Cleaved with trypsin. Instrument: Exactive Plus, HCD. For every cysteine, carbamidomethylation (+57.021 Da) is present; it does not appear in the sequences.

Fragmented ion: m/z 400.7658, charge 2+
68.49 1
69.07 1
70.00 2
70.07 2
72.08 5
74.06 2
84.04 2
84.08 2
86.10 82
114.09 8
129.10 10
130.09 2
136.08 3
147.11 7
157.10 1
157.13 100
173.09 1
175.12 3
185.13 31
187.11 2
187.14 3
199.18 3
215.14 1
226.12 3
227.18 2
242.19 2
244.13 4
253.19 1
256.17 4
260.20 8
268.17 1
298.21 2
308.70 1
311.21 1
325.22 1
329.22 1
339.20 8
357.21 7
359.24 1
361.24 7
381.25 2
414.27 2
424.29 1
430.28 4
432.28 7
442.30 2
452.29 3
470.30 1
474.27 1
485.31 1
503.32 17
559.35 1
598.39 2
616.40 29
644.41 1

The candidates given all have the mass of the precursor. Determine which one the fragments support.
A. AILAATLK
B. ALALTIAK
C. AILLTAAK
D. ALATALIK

A - AILAATLK. Ion types: b and y; matched: 9 for A, 7 for B, 6 for C and 7 for D.

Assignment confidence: 99%
Fragment matches:
- 147.11: y1
- 260.20: y2
- 361.24: y3
- 432.28: y4
- 503.32: y5
- 616.40: y6
- 308.70: y6²⁺
- 185.13: b2
- 298.21: b3
- 129.10: y1-H2O
- 130.09: y1-NH3
- 242.19: y2-H2O
- 414.27: y4-H2O
- 485.31: y5-H2O
- 598.39: y6-H2O
- 157.13: a2
- 173.09: internal AT
- 187.14: internal TL-CO
- 199.18: internal IL-CO
- 215.14: internal TL
- 226.12: internal AAT-H2O
- 227.18: internal IL
- 244.13: internal AAT
- 256.17: internal LAA
- 357.21: internal LAAT
- 74.06: immonium T
- 84.08: immonium K-NH3
- 86.10: immonium L/I